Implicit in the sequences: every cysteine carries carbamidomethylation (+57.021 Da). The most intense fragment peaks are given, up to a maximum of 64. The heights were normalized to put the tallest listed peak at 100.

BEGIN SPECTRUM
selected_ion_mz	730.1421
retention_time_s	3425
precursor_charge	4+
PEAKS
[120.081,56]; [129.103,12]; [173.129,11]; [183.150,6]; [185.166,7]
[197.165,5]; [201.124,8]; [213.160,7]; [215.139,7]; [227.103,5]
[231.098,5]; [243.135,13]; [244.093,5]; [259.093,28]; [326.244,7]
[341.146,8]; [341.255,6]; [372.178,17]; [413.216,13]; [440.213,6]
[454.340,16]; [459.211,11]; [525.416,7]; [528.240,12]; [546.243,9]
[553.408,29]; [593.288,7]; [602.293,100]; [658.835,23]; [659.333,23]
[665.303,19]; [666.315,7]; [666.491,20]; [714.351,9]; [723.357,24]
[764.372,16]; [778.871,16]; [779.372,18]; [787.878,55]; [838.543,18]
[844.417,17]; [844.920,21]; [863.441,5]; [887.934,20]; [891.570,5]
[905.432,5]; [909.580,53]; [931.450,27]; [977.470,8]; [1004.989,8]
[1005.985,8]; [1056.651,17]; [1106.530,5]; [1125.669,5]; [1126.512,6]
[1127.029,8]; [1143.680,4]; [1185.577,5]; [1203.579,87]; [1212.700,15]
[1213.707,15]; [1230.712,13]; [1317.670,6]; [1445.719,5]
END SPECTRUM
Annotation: {"F immonium": 120.081, "y1-H2O": 129.103, "internal SI-CO": 173.129, "internal VL-CO": 185.166, "internal SI": 201.124, "internal VL": 213.160, "internal IE-CO": 215.139, "internal PE": 227.103, "internal EE-CO": 231.098, "internal IE": 243.135, "internal EN": 244.093, "internal EE": 259.093, "internal VLI": 326.244, "internal PEN": 341.146, "b3": 341.255, "internal IEE": 372.178, "y3": 413.216, "internal PENV": 440.213, "b4": 454.340, "internal SIEE": 459.211, "a5": 525.416, "y4": 528.240, "b5": 553.408, "y10-H2O++": 593.288, "y10++": 602.293, "y11++": 658.835, "y11++ isotope": 659.333, "y5": 665.303, "b6": 666.491, "y12-H2O++": 714.351, "y12++": 723.357, "y6": 764.372, "y13-H2O++": 778.871, "y13-NH3++": 779.372, "y13++": 787.878, "b8": 838.543, "y14++": 844.417, "y14++ isotope": 844.920, "y7": 863.441, "y15++": 887.934, "b9-H2O": 891.570, "b9": 909.580, "y16++": 931.450, "y17++": 1004.989, "b10": 1056.651, "y9": 1106.530, "b11-H2O": 1125.669, "b11": 1143.680, "y10-H2O": 1185.577, "y10": 1203.579, "b12-H2O": 1212.700, "b12-H2O isotope": 1213.707, "b12": 1230.712, "y12": 1445.719}
Likeliest peptide: KVLIVLN[+0.9840]GAFSSIEEIPENVVHDHEK (prob. 99%)
Modifications: deamidation on N7
Mass error: +5.5 ppm
Protein: Carbohydrate sulfotransferase 10 (CHST10, O43529)
Location: 136-161
Measured neutral mass: 2916.539 Da

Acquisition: Source organism: Homo sapiens. The digestion used trypsin. Method used for fragmentation: HCD.